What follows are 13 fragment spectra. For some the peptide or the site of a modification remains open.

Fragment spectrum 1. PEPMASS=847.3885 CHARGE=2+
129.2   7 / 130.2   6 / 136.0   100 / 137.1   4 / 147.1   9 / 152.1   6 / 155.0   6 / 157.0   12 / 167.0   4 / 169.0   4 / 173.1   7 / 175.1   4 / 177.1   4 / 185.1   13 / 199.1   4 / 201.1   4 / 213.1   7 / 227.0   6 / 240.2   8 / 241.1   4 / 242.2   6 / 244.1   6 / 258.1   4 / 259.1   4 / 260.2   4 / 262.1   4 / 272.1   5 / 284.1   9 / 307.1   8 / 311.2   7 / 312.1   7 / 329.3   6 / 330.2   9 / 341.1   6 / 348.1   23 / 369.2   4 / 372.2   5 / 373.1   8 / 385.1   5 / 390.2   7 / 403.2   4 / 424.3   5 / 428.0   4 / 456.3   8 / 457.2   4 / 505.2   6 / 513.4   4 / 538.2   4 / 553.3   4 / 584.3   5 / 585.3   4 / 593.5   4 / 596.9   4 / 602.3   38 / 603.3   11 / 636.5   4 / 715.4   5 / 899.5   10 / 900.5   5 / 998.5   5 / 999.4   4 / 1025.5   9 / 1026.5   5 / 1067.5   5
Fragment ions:
ion	m/z
y1-H2O+	129.2
y1+	147.1
a2+	157.0
b2+	185.1
b3+	242.2
y2-H2O+	244.1
y2+	262.1
b4-H2O+	311.2
b4+	329.3
y3-H2O+	372.2
y3-NH3+	373.1
y3+	390.2
b5-H2O+	424.3
y4+	505.2
b6-H2O+	553.3
y5-H2O+	584.3
y5+	602.3
y5+ 13C	603.3
y6+	715.4
y8+	899.5
y8+ 13C	900.5
y10-H3PO4+	1025.5
y10-H3PO4+ 13C	1026.5
Match: ALGSLEGS(+79.97)PSLPDQDK
Match confidence: high, 98%
PTMs: phosphorylation on S8
Calculated mass: 1692.7608 Da
Intensity explained: 37%
Cleavages seen: 10 of 15
Residues whose order the peaks leave open: A1-L2, L5-S8, P9-S10

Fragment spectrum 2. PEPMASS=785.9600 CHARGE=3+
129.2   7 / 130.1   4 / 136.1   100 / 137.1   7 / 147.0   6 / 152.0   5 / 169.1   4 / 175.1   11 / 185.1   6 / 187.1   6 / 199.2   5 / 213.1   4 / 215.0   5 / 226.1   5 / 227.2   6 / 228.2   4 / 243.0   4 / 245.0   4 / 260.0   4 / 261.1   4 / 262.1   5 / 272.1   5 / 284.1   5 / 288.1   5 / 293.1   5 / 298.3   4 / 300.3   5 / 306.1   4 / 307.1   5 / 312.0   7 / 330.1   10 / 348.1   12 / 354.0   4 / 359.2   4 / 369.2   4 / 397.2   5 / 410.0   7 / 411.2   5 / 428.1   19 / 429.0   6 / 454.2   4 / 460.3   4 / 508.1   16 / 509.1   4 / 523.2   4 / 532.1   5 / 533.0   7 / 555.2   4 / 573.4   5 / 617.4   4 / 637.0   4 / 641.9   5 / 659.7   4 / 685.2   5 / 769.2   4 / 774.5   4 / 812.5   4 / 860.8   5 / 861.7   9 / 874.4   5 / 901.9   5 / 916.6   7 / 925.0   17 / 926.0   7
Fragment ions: -
Match: none found

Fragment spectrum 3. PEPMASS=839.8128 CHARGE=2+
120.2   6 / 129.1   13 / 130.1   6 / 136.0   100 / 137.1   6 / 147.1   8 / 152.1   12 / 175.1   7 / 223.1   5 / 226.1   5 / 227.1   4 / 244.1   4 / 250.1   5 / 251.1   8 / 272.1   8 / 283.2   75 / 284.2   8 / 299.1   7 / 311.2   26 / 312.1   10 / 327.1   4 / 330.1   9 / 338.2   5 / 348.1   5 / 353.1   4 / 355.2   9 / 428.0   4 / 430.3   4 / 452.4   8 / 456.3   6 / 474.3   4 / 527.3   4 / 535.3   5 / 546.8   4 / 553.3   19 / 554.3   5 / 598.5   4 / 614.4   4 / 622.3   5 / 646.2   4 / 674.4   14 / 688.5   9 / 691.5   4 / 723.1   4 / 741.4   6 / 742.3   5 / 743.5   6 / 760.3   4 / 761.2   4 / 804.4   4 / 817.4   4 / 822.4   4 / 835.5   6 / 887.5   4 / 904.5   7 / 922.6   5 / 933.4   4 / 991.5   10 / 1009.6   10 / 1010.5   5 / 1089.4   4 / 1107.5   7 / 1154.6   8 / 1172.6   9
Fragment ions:
ion	m/z
y1-H2O+	129.1
imm(Y)	136.0
y1+	147.1
a2+	283.2
b2+	311.2
y3-NH3+	338.2
y3+	355.2
y4+	456.3
b3+	474.3
y5-H2O+	535.3
y5+	553.3
y6-H3PO4+	622.3
y9-H3PO4+	933.4
y11-H3PO4+	1107.5
Match: FYYSSGSS(+79.97)S(+79.97)PTHAK
Match confidence: low, 40%
Runners-up: FYYSSGS(+79.97)SS(+79.97)PTHAK, very low, 20%; FYYS(+79.97)SGSSS(+79.97)PTHAK, very low, 15%; FYYSS(+79.97)GSSS(+79.97)PTHAK, very low, 15%

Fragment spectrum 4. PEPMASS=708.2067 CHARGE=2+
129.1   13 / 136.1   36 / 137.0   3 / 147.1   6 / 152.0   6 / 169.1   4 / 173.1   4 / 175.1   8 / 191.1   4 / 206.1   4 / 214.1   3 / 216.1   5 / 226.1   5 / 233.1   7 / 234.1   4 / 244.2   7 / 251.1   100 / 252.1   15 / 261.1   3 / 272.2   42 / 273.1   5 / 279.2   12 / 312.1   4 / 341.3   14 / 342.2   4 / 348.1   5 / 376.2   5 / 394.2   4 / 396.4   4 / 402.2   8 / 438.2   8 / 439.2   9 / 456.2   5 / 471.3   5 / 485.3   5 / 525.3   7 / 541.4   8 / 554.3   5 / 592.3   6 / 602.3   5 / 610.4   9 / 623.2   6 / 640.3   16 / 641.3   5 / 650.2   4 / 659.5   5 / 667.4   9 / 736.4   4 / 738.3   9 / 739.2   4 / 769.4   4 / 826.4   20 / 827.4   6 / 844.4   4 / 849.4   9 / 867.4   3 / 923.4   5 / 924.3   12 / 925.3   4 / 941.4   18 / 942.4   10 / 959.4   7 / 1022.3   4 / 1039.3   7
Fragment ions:
ion	m/z
imm(Y)	136.1
y1+	175.1
a2+	251.1
b2-H2O+	261.1
y2+	272.2
b2+	279.2
y3-H3PO4+	341.3
b3-H2O+	376.2
b3+	394.2
y3+	439.2
y4-H3PO4+	456.2
y4+	554.3
y5-H3PO4+	623.2
y6-H3PO4+	738.3
y6-H3PO4+ 13C	739.2
y7-H3PO4+	867.4
y8-H3PO4+	924.3
y8-H3PO4+ 13C	925.3
y8+	1022.3
y9-H3PO4+	1039.3
Match: DYDGEDS(+79.97)DS(+79.97)PR
Match confidence: high, 99%
PTMs: phosphorylation on S7 and phosphorylation on S9
Calculated mass: 1414.3963 Da
Intensity explained: 49%
Cleavages seen: 6 of 10
Residues whose order the peaks leave open: D1-Y2, G4-S7

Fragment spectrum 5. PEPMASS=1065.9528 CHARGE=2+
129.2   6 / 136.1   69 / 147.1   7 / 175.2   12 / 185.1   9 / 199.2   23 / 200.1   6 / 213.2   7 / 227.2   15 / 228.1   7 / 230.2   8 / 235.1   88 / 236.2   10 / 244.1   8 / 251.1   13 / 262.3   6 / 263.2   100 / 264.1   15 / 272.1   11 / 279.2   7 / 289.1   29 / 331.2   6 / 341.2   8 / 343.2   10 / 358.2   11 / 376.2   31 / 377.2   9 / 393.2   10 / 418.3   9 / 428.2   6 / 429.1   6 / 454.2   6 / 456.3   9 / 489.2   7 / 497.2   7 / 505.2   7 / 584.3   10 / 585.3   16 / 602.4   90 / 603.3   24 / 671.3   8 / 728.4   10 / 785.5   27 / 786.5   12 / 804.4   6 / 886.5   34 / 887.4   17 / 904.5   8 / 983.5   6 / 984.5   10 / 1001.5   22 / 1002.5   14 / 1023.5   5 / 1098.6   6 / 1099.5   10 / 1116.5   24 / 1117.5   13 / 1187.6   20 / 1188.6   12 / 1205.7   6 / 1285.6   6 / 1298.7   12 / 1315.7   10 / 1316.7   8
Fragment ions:
ion	m/z
y1+	175.2
a2+	235.1
b2+	263.2
y2-NH3+	272.1
y2+	289.1
b3-H2O+	358.2
b3+	376.2
b3+ 13C	377.2
y3+	418.3
b4+	489.2
y4+	505.2
y5-H2O+	584.3
y5-NH3+ or b5-H2O+	585.3
y5+	602.4
b5+	603.3
y6-H3PO4+	671.3
y7-H3PO4+	728.4
y8-H3PO4+	785.5
y8-H3PO4+ 13C	786.5
y9-H3PO4+	886.5
y9-H3PO4+ 13C	887.4
y9+ or y18++	984.5
y10-H3PO4+	1001.5
y10-H3PO4+ 13C	1002.5
y10+	1099.5
y11-H3PO4+	1116.5
y11-H3PO4+ 13C	1117.5
y12-H3PO4+	1187.6
y12-H3PO4+ 13C	1188.6
y12+	1285.6
y13-H3PO4+	1315.7
y13-H3PO4+ 13C	1316.7
Match: YVLLNDQADDTGGS(+79.97)PSENR
Match confidence: high, 98%
PTMs: phosphorylation on S14
Calculated mass: 2129.8903 Da
Intensity explained: 68%
Cleavages seen: 11 of 18
Residues whose order the peaks leave open: Y1-V2, D6-Q7, A8-D9, D10-S14

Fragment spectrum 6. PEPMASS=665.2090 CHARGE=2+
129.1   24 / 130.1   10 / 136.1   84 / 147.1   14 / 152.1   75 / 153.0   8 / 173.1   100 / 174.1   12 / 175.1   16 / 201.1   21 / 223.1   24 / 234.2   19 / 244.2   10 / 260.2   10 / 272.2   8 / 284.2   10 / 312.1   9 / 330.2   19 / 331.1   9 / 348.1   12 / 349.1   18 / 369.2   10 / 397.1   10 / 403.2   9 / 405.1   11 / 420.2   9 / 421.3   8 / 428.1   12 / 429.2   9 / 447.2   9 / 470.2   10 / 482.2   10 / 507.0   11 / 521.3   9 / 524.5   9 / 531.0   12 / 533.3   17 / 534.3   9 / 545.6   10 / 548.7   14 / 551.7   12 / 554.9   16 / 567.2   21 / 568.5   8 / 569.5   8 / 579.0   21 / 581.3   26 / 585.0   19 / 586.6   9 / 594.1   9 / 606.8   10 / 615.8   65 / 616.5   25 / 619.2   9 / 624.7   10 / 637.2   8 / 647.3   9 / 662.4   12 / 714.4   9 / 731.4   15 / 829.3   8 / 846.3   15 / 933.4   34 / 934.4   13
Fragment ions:
ion	m/z
y1-H2O+	129.1
y1+	147.1
a2+	173.1
b2+	201.1
y2+	234.2
y3+	349.1
y4-NH3+	447.2
precursor-H3PO4++	615.8
Match: SLS(+79.97)DS(+79.97)ESDDSK
Match confidence: low, 55%
Runners-up: SLSDS(+79.97)ES(+79.97)DDSK, very low, 30%; SLS(+79.97)DSES(+79.97)DDSK, very low, 5%

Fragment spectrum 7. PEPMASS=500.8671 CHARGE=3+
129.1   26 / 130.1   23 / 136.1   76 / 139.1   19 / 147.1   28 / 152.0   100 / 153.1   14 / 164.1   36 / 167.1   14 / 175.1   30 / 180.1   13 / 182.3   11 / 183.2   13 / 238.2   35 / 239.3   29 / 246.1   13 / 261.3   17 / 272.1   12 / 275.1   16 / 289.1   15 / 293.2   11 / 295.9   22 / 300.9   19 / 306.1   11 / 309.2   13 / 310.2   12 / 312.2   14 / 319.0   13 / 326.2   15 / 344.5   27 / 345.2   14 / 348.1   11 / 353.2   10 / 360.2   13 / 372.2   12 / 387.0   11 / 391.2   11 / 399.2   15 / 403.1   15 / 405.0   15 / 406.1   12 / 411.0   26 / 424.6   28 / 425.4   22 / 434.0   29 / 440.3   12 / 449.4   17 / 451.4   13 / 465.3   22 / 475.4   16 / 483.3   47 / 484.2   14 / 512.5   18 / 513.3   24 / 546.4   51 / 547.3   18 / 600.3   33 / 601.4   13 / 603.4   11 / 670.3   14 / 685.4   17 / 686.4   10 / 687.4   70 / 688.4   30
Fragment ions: -
Match: unassigned

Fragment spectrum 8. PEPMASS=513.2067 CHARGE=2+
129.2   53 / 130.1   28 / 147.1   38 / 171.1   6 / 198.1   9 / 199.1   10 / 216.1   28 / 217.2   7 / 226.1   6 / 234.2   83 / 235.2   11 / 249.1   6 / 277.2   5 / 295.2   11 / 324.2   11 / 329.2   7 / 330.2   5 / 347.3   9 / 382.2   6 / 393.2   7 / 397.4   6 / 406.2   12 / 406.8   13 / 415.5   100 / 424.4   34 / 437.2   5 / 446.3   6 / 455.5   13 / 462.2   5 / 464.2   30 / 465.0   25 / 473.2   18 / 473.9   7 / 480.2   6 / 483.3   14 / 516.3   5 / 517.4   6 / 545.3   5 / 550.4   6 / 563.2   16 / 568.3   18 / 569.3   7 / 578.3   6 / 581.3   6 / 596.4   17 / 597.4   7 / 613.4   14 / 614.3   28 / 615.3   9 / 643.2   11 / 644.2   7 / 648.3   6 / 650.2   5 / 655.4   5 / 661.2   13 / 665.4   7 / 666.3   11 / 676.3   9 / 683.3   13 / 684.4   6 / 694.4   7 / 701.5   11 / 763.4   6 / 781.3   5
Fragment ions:
ion	m/z
a1+	129.2
y1+	147.1
b2-H3PO4+	226.1
y2+	234.2
b2+	324.2
y3-H2O+	329.2
y3+	347.3
b3-H3PO4+	393.2
precursor-H3PO4++	464.2
b3-H2O+	473.2
b4-H3PO4+	480.2
y5-H2O+	517.4
b4+	578.3
b5-H3PO4+	581.3
b5-H2O+	661.2
b6-H3PO4+	694.4
b7-H3PO4+	781.3
Match: RS(+79.97)S(+79.97)STISK
Match confidence: low, 60%
Runners-up: RS(+79.97)SS(+79.97)TISK, very low, 25%; RSS(+79.97)S(+79.97)TISK, very low, 5%; RS(+79.97)SST(+79.97)ISK, very low, 5%

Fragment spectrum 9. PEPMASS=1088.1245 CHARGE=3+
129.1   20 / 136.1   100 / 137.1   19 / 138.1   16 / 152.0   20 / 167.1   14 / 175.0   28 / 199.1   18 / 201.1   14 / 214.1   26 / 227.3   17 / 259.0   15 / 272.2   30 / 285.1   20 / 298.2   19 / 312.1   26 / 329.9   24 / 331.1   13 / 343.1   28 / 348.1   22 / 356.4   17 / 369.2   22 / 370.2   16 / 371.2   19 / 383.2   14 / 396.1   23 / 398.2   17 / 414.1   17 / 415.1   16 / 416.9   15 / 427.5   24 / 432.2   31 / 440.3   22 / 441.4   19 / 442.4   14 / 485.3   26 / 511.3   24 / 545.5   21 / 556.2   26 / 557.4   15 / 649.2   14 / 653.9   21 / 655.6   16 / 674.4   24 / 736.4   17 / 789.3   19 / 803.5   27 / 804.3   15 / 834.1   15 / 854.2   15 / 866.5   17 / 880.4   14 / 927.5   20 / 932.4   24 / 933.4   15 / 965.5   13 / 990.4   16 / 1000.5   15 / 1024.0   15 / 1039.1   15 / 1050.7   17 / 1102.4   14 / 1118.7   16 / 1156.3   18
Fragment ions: -
Match: unassigned

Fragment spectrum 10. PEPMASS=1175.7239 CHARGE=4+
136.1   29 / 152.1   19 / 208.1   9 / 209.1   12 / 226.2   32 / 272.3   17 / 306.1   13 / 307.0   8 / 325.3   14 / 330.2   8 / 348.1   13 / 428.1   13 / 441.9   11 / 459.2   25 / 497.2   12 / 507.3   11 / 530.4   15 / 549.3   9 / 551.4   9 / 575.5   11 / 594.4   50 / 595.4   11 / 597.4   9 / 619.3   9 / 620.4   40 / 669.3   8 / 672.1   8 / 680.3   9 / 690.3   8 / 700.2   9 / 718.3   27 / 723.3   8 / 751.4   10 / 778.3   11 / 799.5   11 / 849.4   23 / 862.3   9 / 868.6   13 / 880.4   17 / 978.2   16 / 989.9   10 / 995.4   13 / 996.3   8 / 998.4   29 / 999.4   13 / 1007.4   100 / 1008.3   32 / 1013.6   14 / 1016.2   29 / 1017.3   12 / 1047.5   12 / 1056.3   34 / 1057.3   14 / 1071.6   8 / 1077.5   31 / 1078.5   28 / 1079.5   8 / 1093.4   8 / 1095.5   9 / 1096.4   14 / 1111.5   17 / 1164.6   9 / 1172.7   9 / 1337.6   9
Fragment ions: -
Match: unidentified

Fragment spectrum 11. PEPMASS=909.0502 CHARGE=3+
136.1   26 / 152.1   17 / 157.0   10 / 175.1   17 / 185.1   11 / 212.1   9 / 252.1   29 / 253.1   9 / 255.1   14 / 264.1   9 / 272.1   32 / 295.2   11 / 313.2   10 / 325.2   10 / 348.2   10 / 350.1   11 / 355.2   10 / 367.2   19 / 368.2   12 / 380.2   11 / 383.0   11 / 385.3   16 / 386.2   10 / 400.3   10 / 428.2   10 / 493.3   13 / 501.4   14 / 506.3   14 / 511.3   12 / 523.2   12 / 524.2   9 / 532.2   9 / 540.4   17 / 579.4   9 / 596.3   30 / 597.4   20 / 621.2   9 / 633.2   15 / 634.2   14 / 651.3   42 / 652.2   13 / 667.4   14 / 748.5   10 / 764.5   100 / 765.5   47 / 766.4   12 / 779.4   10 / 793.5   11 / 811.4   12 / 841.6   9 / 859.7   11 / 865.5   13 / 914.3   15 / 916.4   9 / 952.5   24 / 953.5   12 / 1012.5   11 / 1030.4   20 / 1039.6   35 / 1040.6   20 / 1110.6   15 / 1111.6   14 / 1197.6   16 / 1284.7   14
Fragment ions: -
Match: unidentified

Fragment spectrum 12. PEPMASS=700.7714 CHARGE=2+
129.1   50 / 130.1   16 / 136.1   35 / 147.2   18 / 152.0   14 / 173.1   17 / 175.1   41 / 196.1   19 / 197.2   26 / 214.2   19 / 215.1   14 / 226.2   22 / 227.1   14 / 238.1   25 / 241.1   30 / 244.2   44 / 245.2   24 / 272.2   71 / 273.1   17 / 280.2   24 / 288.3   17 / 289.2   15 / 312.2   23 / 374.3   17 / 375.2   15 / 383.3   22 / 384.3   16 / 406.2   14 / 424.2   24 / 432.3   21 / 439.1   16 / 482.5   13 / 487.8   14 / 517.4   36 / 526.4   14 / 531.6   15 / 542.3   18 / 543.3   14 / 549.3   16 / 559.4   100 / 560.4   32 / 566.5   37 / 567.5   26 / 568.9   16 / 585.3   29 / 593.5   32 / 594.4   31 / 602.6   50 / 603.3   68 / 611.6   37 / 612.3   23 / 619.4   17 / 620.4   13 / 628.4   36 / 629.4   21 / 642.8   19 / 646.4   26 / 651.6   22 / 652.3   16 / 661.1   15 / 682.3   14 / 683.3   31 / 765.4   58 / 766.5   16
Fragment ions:
ion	m/z
y1+	175.1
b3-H3PO4+	241.1
y2+	288.3
b4-H3PO4+	312.2
y7++	432.3
y5-NH3+	542.3
y5+	559.4
y5+ 13C	560.4
y10-H3PO4++	566.5
y6-H3PO4+	628.4
y7-H3PO4+	765.4
y7-H3PO4+ 13C	766.5
Match: GNS(+79.97)AQHS(+79.97)PSSLR
Match confidence: high, 99%
PTMs: phosphorylation on S3 and phosphorylation on S7
Calculated mass: 1399.5283 Da
Intensity explained: 26%
Cleavages seen: 4 of 11
Residues whose order the peaks leave open: G1-Q5, H6-S7, P8-S10

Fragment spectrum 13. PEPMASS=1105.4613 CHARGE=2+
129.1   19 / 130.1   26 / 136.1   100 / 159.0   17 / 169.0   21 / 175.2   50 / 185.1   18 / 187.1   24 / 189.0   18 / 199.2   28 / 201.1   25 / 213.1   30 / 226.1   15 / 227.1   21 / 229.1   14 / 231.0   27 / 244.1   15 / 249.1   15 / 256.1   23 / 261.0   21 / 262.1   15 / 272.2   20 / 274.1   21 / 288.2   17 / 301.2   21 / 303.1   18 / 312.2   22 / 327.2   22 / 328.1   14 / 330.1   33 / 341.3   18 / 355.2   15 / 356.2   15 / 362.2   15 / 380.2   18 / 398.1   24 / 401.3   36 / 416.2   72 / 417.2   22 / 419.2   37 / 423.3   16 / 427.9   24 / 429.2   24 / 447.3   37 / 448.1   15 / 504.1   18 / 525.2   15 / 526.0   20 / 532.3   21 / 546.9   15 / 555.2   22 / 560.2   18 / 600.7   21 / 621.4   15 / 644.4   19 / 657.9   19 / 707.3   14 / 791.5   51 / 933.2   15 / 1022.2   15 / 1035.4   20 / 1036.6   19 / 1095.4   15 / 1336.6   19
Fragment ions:
ion	m/z
y1+	175.2
y2+	303.1
b3-H2O+	398.1
y3+ or b3+	416.2
b4-H3PO4+	447.3
b4-H3PO4+ 13C	448.1
b5-H3PO4+	560.2
y5+	644.4
y6+	791.5
y17++	1022.2
y8+	1035.4
y11+	1336.6
Match: S(+79.97)FTEIDTGEDEDFLDLQR
Match confidence: low, 50%
Runners-up: SFTEIDT(+79.97)GEDEDFLDLQR, very low, 30%; SFT(+79.97)EIDTGEDEDFLDLQR, very low, 20%

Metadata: In terms of species, the sample is from Mus musculus. The experiment used Orbitrap Fusion Lumos as its mass spectrometer. Fragment m/z values are accurate only to about 0.5.